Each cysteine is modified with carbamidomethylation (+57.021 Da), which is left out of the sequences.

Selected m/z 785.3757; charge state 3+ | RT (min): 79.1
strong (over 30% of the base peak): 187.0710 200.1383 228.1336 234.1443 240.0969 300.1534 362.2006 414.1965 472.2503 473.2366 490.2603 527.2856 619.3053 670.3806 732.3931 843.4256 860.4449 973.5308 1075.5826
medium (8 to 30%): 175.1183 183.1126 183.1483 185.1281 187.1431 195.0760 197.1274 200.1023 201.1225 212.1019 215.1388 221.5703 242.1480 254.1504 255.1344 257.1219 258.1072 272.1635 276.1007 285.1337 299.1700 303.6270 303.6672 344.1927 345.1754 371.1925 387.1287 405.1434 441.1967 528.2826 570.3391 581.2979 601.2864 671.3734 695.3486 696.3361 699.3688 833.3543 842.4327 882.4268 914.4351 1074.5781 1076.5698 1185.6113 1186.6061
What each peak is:
234.1443 → y2 +SK
362.2006 → y3 +Q
490.2603 → y4 +Q
619.3053 → y5 +E
732.3931 → y6 +L
860.4449 → y7 +Q
973.5308 → y8 +L
1074.5781 → y9 +T
914.4351 → y15(2+)
187.0710 → b2 +DA
300.1534 → b3 +L
414.1965 → b4 +N
527.2856 → b5 +L
344.1927 → y3-H2O
345.1754 → y3-NH3
472.2503 → y4-H2O
473.2366 → y4-NH3
601.2864 → y5-H2O
842.4327 → y7-H2O
843.4256 → y7-NH3
1185.6113 → y10-NH3
882.4268 → y15-CH4SO(2+)
581.2979 → b6-NH3
272.1635 → a3
185.1281 → internal-AL
187.1431 → internal-TL-CO
197.1274 → internal-TL-H2O
200.1023 → internal-AQ
200.1383 → internal-LN-CO
215.1388 → internal-TL
228.1336 → internal-LN
240.0969 → internal-EQ-H2O
242.1480 → internal-LQ
257.1219 → internal-QQ
258.1072 → internal-EQ
276.1007 → internal-QM[+15.9949]
299.1700 → internal-ALN
371.1925 → internal-QLE
1186.6061 → y10-NH3 iso1
Possible identities:
1. DALNLAQM[+15.9949]QEQTLQLEQQSK, carrying a sodium ion in place of a proton (+21.982 Da) at an undetermined site (90%)
Observed mass: 2353.105 Da

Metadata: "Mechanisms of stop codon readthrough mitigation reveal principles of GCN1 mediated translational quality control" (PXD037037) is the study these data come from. Species in the dataset: Caenorhabditis elegans and Homo sapiens. enzyme=trypsin. The mass spectrometer used was Q Exactive HF, with HCD as the fragmentation method.